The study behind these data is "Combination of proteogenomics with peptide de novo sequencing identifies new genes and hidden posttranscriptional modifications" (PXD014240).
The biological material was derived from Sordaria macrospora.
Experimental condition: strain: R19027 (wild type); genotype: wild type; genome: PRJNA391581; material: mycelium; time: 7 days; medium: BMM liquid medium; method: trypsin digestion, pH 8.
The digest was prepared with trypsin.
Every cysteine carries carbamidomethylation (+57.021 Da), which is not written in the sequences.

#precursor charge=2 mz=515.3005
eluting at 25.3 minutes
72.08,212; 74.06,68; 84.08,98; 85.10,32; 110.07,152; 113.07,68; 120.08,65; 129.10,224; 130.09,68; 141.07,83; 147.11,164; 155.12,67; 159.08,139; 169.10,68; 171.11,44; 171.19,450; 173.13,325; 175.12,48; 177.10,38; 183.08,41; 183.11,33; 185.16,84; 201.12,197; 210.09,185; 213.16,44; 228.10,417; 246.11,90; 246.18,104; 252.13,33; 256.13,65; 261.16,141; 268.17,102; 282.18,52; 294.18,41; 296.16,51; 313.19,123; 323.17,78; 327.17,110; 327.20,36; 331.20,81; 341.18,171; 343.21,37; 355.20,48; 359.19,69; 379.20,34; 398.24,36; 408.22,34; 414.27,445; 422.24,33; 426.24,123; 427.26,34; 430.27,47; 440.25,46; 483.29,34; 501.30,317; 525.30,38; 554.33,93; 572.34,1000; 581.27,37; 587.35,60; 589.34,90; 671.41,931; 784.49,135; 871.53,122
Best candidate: GTSLVASPAVK (prob. 99%)
Modifications: none; Formula: C45H80N12O15; Calculated monoisotopic mass: 1028.5866 Da; Error: -0.2 ppm; Matched intensity: 74%; Bond coverage: 8 of 10; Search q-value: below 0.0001; Protein match: Small ribosomal subunit protein uS5 (SMACR_07419, A0A8S8ZMB3); Protein positions: 185-195; Taxon: Sordaria macrospora; Residues the ladder does not order: G1-T2, P8-A9
Ions assigned:
72.08: imm V
74.06: imm T
84.08: imm K-17
129.10: y1-18
130.09: y1-17
141.07: b2-18
147.11: y1
159.08: b2
169.10: internal PA
171.11: internal VA
173.13: internal SL-28
183.11: internal SL-18
185.16: internal LV-28
201.12: internal SL
213.16: internal LV
228.10: b3-18
246.11: b3
246.18: y2
256.13: internal ASP
268.17: internal PAV
327.17: internal ASPA
327.20: y7-18(2+)
331.20: a4
341.18: b4-18
355.20: internal VASP
359.19: b4
414.27: y4
427.26: y9-18(2+)
440.25: b5-18
483.29: y5-18
501.30: y5
554.33: y6-18
572.34: y6
671.41: y7
784.49: y8
871.53: y9